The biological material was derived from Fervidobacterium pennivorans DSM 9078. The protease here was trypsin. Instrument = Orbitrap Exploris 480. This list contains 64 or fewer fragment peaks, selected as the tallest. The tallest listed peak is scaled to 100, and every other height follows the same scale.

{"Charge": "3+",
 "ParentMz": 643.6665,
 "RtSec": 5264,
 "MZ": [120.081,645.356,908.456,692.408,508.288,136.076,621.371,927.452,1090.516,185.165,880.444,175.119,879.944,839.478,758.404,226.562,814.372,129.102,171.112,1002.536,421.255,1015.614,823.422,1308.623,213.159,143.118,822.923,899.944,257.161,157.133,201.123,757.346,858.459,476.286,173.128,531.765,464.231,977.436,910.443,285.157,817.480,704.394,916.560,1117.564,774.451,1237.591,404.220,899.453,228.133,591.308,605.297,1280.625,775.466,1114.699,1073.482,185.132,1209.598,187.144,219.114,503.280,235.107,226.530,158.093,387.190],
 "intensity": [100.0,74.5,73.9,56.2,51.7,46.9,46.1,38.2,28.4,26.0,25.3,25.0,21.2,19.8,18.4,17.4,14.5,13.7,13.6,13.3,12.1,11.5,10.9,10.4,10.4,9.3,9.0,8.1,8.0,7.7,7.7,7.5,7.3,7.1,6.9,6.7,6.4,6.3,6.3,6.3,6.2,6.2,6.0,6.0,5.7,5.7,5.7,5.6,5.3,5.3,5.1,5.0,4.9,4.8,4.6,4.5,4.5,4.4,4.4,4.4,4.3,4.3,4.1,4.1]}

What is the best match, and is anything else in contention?
LGNEERIDYFALSFVR, probability 99%

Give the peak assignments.
imm(F) 120.08; imm(Y) 136.08; a2 143.12; y1-NH3 158.09; b2 171.11; int. LS-CO 173.13; y1 175.12; int. LS 201.12; int. FA 219.11; int. SF 235.11; a3 257.16; b3 285.16; y3 421.26; b8++ 464.23; y4 508.29; y5 621.37; y6 692.41; y12++ 758.40; y13++ 822.92; y13++ isotope 823.42; y7 839.48; y14++ 879.94; y14++ isotope 880.44; y15-H2O++ 899.45; y15-NH3++ 899.94; y15++ 908.46; b8 927.45; y8 1002.54; b9-NH3 1073.48; b9 1090.52; y9 1117.56; b10 1237.59; a11 1280.63; b11 1308.62
Another precursor seems to contribute: LVEYGNHVVVLLDSLTR (3+), giving b2 213.16; y4 476.29; y5 591.31; y6 704.39; y7 817.48; y9 1015.61